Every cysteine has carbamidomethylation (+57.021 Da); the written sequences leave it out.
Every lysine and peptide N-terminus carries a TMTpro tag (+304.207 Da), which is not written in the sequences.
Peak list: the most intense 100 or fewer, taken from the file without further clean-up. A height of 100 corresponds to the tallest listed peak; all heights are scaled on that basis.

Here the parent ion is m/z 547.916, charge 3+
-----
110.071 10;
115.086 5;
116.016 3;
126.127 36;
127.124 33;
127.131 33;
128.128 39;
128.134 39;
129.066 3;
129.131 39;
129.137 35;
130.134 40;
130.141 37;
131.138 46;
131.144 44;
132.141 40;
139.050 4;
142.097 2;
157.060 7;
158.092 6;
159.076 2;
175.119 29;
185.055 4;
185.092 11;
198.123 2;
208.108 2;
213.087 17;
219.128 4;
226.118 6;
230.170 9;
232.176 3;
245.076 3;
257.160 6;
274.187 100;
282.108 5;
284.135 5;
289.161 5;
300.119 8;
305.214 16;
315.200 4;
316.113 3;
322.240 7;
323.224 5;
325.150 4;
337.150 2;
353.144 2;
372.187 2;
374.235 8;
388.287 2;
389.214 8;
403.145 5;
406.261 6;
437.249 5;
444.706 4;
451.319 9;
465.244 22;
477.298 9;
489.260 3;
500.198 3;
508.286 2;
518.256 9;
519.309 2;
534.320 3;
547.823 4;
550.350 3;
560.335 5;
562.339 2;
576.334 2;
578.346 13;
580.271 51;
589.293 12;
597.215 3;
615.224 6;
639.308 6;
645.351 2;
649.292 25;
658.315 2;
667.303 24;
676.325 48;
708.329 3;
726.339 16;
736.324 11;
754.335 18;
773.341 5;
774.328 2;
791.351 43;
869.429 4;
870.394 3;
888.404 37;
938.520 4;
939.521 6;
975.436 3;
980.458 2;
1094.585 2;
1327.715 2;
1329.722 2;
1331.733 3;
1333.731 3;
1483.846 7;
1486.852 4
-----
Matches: {"CDSSPDSAEDVR": "99%"}
Monoisotopic mass: 1640.7273 Da; Explained intensity: 82%; Backbone bonds with an ion: 11 of 11; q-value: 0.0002; From protein: Alpha-2-HS-glycoprotein (AHSG, P12763); Precursor neutral mass: 1640.726 Da
Annotated peaks:
126.13,reporter ion
127.12,reporter ion
127.13,reporter ion
128.13,reporter ion
128.13,reporter ion
129.13,reporter ion
129.14,reporter ion
130.13,reporter ion
130.14,reporter ion
131.14,reporter ion
131.14,reporter ion
132.14,reporter ion
158.09,y1-NH3+
159.08,internal SA
175.12,y1+
185.09,internal SP
213.09,internal PD
245.08,internal ED
257.16,y2-NH3+
274.19,y2+
282.11,internal SPD-H2O
300.12,internal SPD
305.21,intact tag
316.11,internal AED
372.19,y3-NH3+
389.21,y3+
403.15,internal DSAE
437.25,a1+
444.71,y8++
465.24,b1+
500.20,internal PDSAE
518.26,y4+
580.27,b2+
589.29,y5+
615.22,internal PDSAED
639.31,a3+
649.29,b3-H2O+
658.32,y6-H2O+
667.30,b3+
676.33,y6+
726.34,a4+
736.32,b4-H2O+
754.34,b4+
773.34,y7-H2O+
774.33,y7-NH3+
791.35,y7+
870.39,y8-H2O+
888.40,y8+
975.44,y9+

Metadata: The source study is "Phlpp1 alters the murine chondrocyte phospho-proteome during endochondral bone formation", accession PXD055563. Organism: Mus musculus. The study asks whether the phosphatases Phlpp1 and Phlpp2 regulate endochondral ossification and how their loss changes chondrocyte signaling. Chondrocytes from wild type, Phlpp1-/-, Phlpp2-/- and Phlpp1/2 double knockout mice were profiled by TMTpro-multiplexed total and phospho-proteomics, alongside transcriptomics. Sample details: material: chondrocytes; extract: total protein (unenriched); fraction: 02. Protein cleavage by trypsin. The data come from Orbitrap Fusion Lumos.